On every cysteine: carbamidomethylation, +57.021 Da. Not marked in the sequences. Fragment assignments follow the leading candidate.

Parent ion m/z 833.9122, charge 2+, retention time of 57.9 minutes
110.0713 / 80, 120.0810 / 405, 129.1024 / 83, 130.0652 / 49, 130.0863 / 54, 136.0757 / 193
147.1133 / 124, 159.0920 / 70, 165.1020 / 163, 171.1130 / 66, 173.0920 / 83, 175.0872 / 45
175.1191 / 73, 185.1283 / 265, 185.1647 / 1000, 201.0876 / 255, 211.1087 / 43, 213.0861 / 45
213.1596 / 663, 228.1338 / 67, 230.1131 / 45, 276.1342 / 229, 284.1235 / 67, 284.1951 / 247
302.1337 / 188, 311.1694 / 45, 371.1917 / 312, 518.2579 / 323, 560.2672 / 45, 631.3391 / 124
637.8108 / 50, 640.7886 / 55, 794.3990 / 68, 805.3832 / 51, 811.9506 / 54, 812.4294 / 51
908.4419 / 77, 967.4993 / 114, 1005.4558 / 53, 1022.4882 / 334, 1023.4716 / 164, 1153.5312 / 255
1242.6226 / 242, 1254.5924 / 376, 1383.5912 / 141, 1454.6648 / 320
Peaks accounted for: 185.1283 = y1+ | 371.1917 = y3+ | 518.2579 = y4+ | 631.3391 = y5+ | 794.3990 = y6+ | 908.4419 = y7+ | 1022.4882 = y8+ | 1153.5312 = y9+ | 1254.5924 = y10+ | 1454.6648 = y12+ | 213.1596 = b2+ | 284.1951 = b3+ | 1005.4558 = y8-NH3+ | 185.1647 = a2+ | 171.1130 = internal VA | 173.0920 = internal AE-CO | 201.0876 = internal AE | 284.1235 = internal AET-H2O | 302.1337 = internal AET | 120.0810 = immonium F | 136.0757 = immonium Y
Likeliest peptide: IVAETMNNYLFGER(+10) (99%)
PTMs: a heavy SILAC label on R14
Elemental formula: C67[13C]6H113N15[15N]4O23S
Theoretical neutral mass: 1665.8060 Da
Matched intensity: 72%
Protein match: MKI67 FHA domain-interacting nucleolar phosphoprotein (NIFK, Q9BYG3)
Organism: Homo sapiens
Measured neutral mass: 1665.810 Da
Stretches of unproven order: I1-V2, G12-E13

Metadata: The analysed material came from Homo sapiens. Proteins were subjected to digestion with trypsin. The fragmentation method was HCD, and the measurements were made on Q Exactive.